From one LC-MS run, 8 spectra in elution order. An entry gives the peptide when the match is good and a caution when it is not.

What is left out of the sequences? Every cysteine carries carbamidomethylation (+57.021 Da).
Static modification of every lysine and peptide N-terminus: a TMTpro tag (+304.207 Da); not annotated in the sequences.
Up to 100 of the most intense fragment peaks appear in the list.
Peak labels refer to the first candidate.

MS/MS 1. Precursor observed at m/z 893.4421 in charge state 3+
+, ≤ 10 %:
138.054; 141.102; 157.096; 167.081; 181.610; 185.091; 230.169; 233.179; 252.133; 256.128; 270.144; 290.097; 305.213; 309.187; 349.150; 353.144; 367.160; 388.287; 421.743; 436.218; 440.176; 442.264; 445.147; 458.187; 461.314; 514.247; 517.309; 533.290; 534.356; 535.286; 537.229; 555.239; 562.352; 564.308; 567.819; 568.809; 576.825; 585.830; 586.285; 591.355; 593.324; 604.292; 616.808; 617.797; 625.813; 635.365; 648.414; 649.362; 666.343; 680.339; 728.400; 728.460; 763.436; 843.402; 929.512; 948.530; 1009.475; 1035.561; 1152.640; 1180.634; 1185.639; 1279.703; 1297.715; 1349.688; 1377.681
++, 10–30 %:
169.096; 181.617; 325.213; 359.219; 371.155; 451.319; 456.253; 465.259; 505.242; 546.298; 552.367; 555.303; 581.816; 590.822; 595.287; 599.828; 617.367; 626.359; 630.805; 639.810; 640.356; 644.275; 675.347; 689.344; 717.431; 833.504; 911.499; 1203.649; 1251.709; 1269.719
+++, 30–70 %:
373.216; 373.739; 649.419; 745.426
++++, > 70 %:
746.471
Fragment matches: 451.319 (y1), 552.367 (y2), 649.419 (y3), 325.213 (y3(2+)), 746.471 (y4), 373.739 (y4(2+)), 833.504 (y5), 948.530 (y6), 1035.561 (y7), 1203.649 (y9), 461.314 (b1), 843.402 (b4), 514.247 (b6(2+)), 534.356 (y2-H2O), 728.460 (y4-H2O), 1185.639 (y9-H2O), 593.324 (y9-H2O(2+)), 617.367 (b3-H3PO4), 309.187 (b3-H3PO4(2+)), 745.426 (b4-H3PO4), 373.216 (b4-H3PO4(2+)), 421.743 (b5-H3PO4(2+)), 929.512 (b6-H3PO4), 1009.475 (b6-H2O), 465.259 (b6-H3PO4(2+)), 505.242 (b6-H2O(2+)), 604.292 (b8-H3PO4(2+)), 644.275 (b8-H2O(2+)), 639.810 (b9-H3PO4(2+)), 1377.681 (b10-H3PO4), 689.344 (b10-H3PO4(2+)), 141.102 (internal PA-CO), 157.096 (internal PS-CO), 167.081 (internal PS-H2O), 169.096 (internal PA), 185.091 (internal PS), 256.128 (internal PAS), 290.097 (internal SDS), 371.155 (internal PASD), 458.187 (internal PASDS), 555.239 (internal PASDSP), 305.213 (tag ion)
Putative peptide: RSS(ph)QPSPT(ph)AVPASDSPPTK
Assignment confidence: weak, 50%
Other possibilities: RS(ph)SQPSPT(ph)AVPASDSPPTK [very weak, 25%]; RSS(ph)QPS(ph)PTAVPASDSPPTK [very weak, 10%]; RS(ph)SQPS(ph)PTAVPASDSPPTK [very weak, 5%]

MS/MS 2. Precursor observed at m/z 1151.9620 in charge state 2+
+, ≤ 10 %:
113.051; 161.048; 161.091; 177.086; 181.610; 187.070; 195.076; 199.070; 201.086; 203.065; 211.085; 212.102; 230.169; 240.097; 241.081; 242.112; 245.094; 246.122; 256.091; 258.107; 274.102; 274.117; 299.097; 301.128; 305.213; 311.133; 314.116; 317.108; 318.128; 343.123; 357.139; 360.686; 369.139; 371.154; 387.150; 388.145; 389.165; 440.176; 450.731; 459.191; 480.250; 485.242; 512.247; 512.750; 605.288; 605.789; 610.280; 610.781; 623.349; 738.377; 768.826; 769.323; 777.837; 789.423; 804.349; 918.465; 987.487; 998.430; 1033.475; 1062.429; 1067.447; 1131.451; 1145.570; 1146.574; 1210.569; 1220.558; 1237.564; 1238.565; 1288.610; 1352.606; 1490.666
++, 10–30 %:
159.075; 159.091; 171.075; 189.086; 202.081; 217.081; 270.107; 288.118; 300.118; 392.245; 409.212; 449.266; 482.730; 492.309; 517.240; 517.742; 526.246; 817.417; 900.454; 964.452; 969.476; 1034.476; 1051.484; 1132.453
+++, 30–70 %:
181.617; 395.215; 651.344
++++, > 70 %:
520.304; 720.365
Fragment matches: 177.086 (y2), 392.245 (b1), 449.266 (b2), 520.304 (b3), 651.344 (b4), 1062.429 (b7), 159.075 (y2-H2O), 288.118 (y3-H2O), 720.365 (b5-H3PO4), 817.417 (b6-H3PO4), 964.452 (b7-H3PO4), 998.430 (b7-CH4SO), 1051.484 (b8-H3PO4), 1131.451 (b8-H2O), 1237.564 (b9-H3PO4), 492.309 (a3), 623.349 (a4), 256.091 (internal SDA-H2O), 274.102 (internal SDA), 299.097 (internal NSD-H2O), 300.118 (internal TSE-H2O), 317.108 (internal NSD), 318.128 (internal TSE), 388.145 (internal NSDA), 389.165 (internal TSEA), 159.091 (immonium W), 305.213 (tag ion), 1132.453 (b8-H2O 13C), 1238.565 (b9-H3PO4 13C)
Putative peptide: SGAMS(ph)PM(ox)SWNSDASTSEAS
Assignment confidence: very strong, 99%
Mods: phosphorylation on S5 and oxidation on M7
Molecular formula: C83[13C]7H141N22[15N]2O40PS2
Precursor error: +0.1 ppm
Bonds covered: 6 of 18

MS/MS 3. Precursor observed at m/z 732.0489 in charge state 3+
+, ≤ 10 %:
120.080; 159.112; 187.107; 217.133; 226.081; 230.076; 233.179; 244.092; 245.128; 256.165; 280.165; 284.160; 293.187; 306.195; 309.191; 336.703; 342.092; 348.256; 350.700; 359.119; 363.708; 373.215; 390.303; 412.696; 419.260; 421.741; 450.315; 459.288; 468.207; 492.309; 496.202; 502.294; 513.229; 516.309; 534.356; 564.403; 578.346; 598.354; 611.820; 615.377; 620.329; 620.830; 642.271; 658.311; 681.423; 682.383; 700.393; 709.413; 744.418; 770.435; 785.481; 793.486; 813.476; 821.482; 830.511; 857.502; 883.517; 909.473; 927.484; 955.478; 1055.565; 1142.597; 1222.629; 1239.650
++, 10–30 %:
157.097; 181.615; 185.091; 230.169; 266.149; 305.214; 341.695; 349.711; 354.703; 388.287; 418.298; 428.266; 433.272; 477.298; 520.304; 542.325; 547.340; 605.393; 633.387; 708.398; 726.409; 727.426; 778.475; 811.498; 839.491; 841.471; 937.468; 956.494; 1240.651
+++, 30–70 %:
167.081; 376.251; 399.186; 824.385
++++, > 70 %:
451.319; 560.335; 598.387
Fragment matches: 451.319 (y1), 598.387 (y2), 727.426 (y3), 841.471 (y4), 956.494 (y5), 1055.565 (y6), 1142.597 (y7), 1239.650 (y8), 620.329 (y8(2+)), 376.251 (b1), 477.298 (b2), 658.311 (b3), 955.478 (b6), 709.413 (y3-H2O), 1222.629 (y8-NH3), 611.820 (y8-NH3(2+)), 459.288 (b2-H2O), 560.335 (b3-H3PO4), 744.418 (b5-H3PO4), 824.385 (b5-H2O), 857.502 (b6-H3PO4), 937.468 (b6-H2O), 348.256 (a1), 927.484 (a6), 157.097 (internal PS-CO), 159.112 (internal SV-CO), 167.081 (internal PS-H2O), 185.091 (internal PS), 187.107 (internal SV), 226.081 (internal NE-H2O), 230.076 (internal DN), 244.092 (internal NE), 266.149 (internal PSV-H2O), 284.160 (internal PSV), 359.119 (internal DNE), 399.186 (internal PSVD), 513.229 (internal PSVDN), 642.271 (internal PSVDNE), 120.080 (immonium F), 305.214 (tag ion), 620.830 (y8(2+) 13C)
Putative peptide: ATT(ph)PSLPSVDNEFK
Assignment confidence: very strong, 98%
Mods: phosphorylation on T3
Molecular formula: C82[13C]14H155N18[15N]4O33P
Precursor error: +1.5 ppm
Bonds covered: 11 of 13

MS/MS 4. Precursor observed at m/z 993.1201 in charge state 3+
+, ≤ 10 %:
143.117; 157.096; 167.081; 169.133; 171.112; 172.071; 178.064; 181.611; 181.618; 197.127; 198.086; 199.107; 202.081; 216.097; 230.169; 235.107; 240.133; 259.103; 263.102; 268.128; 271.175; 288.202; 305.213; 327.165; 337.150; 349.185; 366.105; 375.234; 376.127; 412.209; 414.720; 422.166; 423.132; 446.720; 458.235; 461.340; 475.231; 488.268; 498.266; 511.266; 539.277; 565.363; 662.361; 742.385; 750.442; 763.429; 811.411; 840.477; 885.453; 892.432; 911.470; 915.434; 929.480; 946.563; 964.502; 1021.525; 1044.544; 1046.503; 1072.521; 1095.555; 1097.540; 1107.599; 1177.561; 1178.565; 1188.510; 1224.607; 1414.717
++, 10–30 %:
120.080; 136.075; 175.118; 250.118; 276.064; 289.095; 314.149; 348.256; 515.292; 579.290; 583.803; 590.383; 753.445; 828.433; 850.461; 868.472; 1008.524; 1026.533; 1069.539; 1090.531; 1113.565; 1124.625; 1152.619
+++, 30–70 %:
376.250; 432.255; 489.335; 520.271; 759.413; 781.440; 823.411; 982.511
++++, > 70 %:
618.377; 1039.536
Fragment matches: 175.118 (y1), 288.202 (y2), 375.234 (y3), 432.255 (y4), 579.290 (y5), 823.411 (y7), 412.209 (y7(2+)), 1188.510 (y10), 376.250 (b1), 489.335 (b2), 618.377 (b3), 781.440 (b4), 868.472 (b5), 982.511 (b6), 1039.536 (b7), 1152.619 (b8), 1414.717 (b10), 271.175 (y2-NH3), 515.292 (y5-CH4SO), 662.361 (y6-CH4SO), 759.413 (y7-CH4SO), 892.432 (y8-H3PO4), 446.720 (y8-H3PO4(2+)), 1090.531 (y10-H3PO4), 1177.561 (y11-H3PO4), 763.429 (b4-H2O), 850.461 (b5-H2O), 964.502 (b6-H2O), 1021.525 (b7-H2O), 348.256 (a1), 461.340 (a2), 590.383 (a3), 753.445 (a4), 840.477 (a5), 1124.625 (a8), 143.117 (internal GI-CO), 171.112 (internal GI), 172.071 (internal NG), 198.086 (internal QS-H2O), 199.107 (internal PT), 202.081 (internal SN), 216.097 (internal QS), 235.107 (internal FD-CO), 259.103 (internal SNG), 263.102 (internal FD), 276.064 (internal DC), 289.095 (internal CQ), 366.105 (internal PTS(ph)), 376.127 (internal CQS), 422.166 (internal YSNG), 423.132 (internal FDC), 120.080 (immonium F), 136.075 (immonium Y), 305.213 (tag ion), 1178.565 (y11-H3PO4 13C)
Putative peptide: ALEYSNGIFDCQSPTS(ph)PFM(ox)GSLR
Assignment confidence: very strong, 98%
Mods: phosphorylation on S16 and oxidation on M19
Molecular formula: C120[13C]7H195N30[15N]2O44PS2
Precursor error: +0.8 ppm
Bonds covered: 16 of 22

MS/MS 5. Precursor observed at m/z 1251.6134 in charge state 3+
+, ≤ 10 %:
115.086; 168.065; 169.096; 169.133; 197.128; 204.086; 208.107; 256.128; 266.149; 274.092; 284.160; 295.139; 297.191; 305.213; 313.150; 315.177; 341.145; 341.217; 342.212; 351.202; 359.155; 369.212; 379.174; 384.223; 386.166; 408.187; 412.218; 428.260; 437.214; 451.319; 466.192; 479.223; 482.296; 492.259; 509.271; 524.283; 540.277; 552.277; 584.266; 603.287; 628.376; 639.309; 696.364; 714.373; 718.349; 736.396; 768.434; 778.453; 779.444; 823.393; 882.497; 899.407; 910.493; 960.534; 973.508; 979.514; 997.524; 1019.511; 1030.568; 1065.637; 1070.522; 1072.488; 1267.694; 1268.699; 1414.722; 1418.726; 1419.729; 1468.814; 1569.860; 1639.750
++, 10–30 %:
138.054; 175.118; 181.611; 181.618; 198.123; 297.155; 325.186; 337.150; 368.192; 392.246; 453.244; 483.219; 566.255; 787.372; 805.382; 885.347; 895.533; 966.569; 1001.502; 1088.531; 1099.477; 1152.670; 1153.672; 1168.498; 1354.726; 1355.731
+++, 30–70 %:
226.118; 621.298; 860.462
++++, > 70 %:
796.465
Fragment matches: 175.118 (y1), 379.174 (y3), 492.259 (y4), 860.462 (y8), 1030.568 (y10), 1418.726 (y14), 392.246 (b1), 552.277 (b2), 639.309 (b3), 1099.477 (b7), 315.177 (y3-CH4SO), 428.260 (y4-CH4SO), 628.376 (y6-CH4SO), 796.465 (y8-CH4SO), 895.533 (y9-CH4SO), 966.569 (y10-CH4SO), 1065.637 (y11-CH4SO), 1152.670 (y12-CH4SO), 1267.694 (y13-CH4SO), 1354.726 (y14-CH4SO), 621.298 (b3-H2O), 718.349 (b4-H2O), 805.382 (b5-H3PO4), 885.347 (b5-H2O), 1001.502 (b7-H3PO4), 1088.531 (b8-H3PO4), 1168.498 (b8-H2O), 524.283 (a2), 256.128 (internal PAS), 266.149 (internal PVS-H2O), 284.160 (internal PVS), 295.139 (internal SPQ-H2O), 297.155 (internal PQA), 313.150 (internal SPQ), 325.186 (internal PQV), 359.155 (internal AADT), 368.192 (internal PQAA), 369.212 (internal PASL), 386.166 (internal QAAD), 412.218 (internal VSPQ), 453.244 (internal PQVQ), 482.296 (internal PASLL), 483.219 (internal PQAAD), 509.271 (internal PVSPQ), 584.266 (internal PQAADT), 305.213 (tag ion), 1153.672 (y12-CH4SO 13C), 1268.699 (y13-CH4SO 13C), 1355.731 (y14-CH4SO 13C), 1419.729 (y14 13C)
Putative peptide: SCSPS(ph)PVSPQVQPQAADTISDSVAVPASLLGM(ox)R
Assignment confidence: weak, 40%
Other possibilities: SCSPSPVS(ph)PQVQPQAADTISDSVAVPASLLGM(ox)R [very weak, 25%]; SCS(ph)PSPVSPQVQPQAADTISDSVAVPASLLGM(ox)R [very weak, 20%]

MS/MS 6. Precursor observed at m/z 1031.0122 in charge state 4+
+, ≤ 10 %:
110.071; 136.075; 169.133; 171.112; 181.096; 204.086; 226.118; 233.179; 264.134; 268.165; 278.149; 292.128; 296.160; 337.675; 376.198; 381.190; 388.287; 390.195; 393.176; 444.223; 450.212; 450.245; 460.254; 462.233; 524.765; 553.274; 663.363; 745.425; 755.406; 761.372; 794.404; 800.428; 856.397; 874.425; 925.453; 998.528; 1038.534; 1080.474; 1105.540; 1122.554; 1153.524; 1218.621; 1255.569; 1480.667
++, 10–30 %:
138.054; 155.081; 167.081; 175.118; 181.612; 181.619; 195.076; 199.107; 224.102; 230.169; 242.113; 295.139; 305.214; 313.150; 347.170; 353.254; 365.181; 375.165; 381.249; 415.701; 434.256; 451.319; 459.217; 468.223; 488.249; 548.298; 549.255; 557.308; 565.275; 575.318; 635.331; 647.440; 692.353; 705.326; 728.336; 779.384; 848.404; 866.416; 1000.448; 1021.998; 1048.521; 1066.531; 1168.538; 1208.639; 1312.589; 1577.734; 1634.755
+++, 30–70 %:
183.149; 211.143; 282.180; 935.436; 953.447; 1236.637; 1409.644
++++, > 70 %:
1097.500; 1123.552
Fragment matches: 175.118 (y1), 565.275 (y5), 728.336 (y6), 856.397 (y7), 1000.448 (y9), 1097.500 (y10), 549.255 (y10(2+)), 1168.538 (y11), 1255.569 (y12), 1312.589 (y13), 1409.644 (y14), 705.326 (y14(2+)), 1577.734 (y16), 1634.755 (y17), 874.425 (y18(2+)), 1021.998 (y21(2+)), 434.256 (b1), 548.298 (b2), 635.331 (b3), 692.353 (b4), 779.384 (b5), 866.416 (b6), 953.447 (b7), 1066.531 (b8), 1123.552 (b9), 1236.637 (b10), 1080.474 (y10-NH3), 761.372 (b5-H2O), 848.404 (b6-H2O), 935.436 (b7-H2O), 1048.521 (b8-H2O), 1105.540 (b9-H2O), 1218.621 (b10-H2O), 925.453 (a7), 1038.534 (a8), 1208.639 (a10), 155.081 (internal GP), 171.112 (internal IG), 181.096 (internal PT-H2O), 183.149 (internal IP-CO), 199.107 (internal PT), 211.143 (internal IP), 224.102 (internal PGS-H2O), 226.118 (internal GPA), 242.113 (internal PGS), 264.134 (internal QY-CO), 268.165 (internal GIP), 278.149 (internal PTP-H2O), 282.180 (internal PIA), 292.128 (internal QY), 296.160 (internal PTP), 313.150 (internal APGS), 381.249 (internal IGIP), 136.075 (immonium Y), 305.214 (tag ion)
Putative peptide: ENSGSSSIGIPIAVPTPS(ph)PPTIGPAPGSAPGSQYGTMTR
Assignment confidence: weak, 60%
Other possibilities: ENSGSSSIGIPIAVPT(ph)PSPPTIGPAPGSAPGSQYGTMTR [weak, 40%]

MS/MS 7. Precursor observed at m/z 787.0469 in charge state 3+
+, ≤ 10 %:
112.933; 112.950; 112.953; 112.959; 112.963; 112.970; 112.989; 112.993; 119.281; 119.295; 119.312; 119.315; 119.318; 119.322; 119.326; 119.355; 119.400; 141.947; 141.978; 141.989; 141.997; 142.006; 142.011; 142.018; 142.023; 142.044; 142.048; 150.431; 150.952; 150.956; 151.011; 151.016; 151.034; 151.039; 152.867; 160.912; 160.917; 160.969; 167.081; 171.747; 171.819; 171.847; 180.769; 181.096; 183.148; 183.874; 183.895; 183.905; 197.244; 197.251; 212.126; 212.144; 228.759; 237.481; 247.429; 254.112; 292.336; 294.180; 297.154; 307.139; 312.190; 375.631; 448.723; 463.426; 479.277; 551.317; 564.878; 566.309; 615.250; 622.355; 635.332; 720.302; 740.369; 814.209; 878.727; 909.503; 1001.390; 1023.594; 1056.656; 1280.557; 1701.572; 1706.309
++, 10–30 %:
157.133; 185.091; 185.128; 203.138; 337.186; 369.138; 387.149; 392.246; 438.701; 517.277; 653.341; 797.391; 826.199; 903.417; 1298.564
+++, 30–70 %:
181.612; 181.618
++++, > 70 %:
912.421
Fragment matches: 203.138 (y2), 392.246 (b1), 479.277 (b2), 566.309 (b3), 653.341 (b4), 740.369 (b5), 797.391 (b6), 912.421 (b7), 1298.564 (b11), 185.128 (y2-H2O), 635.332 (b4-H2O), 1280.557 (b11-H2O), 294.180 (internal PTL-H2O), 312.190 (internal PTL), 387.149 (internal DPSS)
Putative peptide: SSSSSGDPSSDPLGS(ph)PTLLAL
Assignment confidence: moderate, 80%
Other possibilities: SSSSSGDPSSDPLGSPT(ph)LLAL [very weak, 10%]

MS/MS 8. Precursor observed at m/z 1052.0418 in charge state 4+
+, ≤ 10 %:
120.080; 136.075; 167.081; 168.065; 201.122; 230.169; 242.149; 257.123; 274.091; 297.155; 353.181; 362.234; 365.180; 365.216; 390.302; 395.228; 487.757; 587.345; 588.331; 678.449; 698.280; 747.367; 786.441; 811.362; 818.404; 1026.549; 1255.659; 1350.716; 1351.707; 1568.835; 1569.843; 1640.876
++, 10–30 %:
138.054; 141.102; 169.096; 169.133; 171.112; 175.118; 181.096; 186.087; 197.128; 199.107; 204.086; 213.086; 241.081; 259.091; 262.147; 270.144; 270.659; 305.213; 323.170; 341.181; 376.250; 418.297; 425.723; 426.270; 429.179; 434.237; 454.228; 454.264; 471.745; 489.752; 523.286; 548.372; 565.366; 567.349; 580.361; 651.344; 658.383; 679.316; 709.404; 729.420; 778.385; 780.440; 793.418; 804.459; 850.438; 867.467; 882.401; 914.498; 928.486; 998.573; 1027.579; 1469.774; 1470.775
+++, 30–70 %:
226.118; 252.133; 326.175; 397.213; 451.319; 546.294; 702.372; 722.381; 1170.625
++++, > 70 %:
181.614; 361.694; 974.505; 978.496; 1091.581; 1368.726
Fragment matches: 175.118 (y1), 679.316 (y6), 778.385 (y7), 974.505 (y9), 487.757 (y9(2+)), 1170.625 (y11), 1368.726 (y13), 1469.774 (y14), 1568.835 (y15), 376.250 (b1), 523.286 (b2), 651.344 (b3), 722.381 (b4), 793.418 (b5), 850.438 (b6), 978.496 (b7), 1091.581 (b8), 1350.716 (y13-H2O), 1351.707 (y13-NH3), 587.345 (b3-CH4SO), 658.383 (b4-CH4SO), 729.420 (b5-CH4SO), 786.441 (b6-CH4SO), 914.498 (b7-CH4SO), 1027.579 (b8-CH4SO), 242.149 (internal GLA), 252.133 (internal PAT-H2O), 257.123 (internal AGQ), 270.144 (internal PAT), 341.181 (internal PATA), 395.228 (internal PTPV), 454.228 (internal PDGLA), 454.264 (internal PATAL), 567.349 (internal PATALL), 305.213 (tag ion), 1470.775 (y14 13C), 1569.843 (y15 13C)
Putative peptide: AM(ox)QAAGQIPATALLPTM(ox)T(ph)PDGLAVTPTPVPVVGSQMTR
Assignment confidence: weak, 40%
Other possibilities: AM(ox)QAAGQIPAT(ph)ALLPTM(ox)TPDGLAVTPTPVPVVGSQMTR [very weak, 35%]; AM(ox)QAAGQIPATALLPT(ph)M(ox)TPDGLAVTPTPVPVVGSQMTR [very weak, 10%]

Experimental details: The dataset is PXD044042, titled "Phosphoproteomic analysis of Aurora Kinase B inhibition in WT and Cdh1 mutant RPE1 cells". Organism: Homo sapiens. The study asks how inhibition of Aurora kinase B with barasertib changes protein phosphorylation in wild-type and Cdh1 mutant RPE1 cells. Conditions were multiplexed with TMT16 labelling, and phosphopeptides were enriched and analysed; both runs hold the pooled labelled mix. Recorded for this sample: strain: RPE1; material: cells; tmt mix: wild type and Cdh1 mutant, barasertib and untreated. The digesting enzyme was trypsin. Peptides were fragmented with HCD and the spectra were recorded on Orbitrap Eclipse.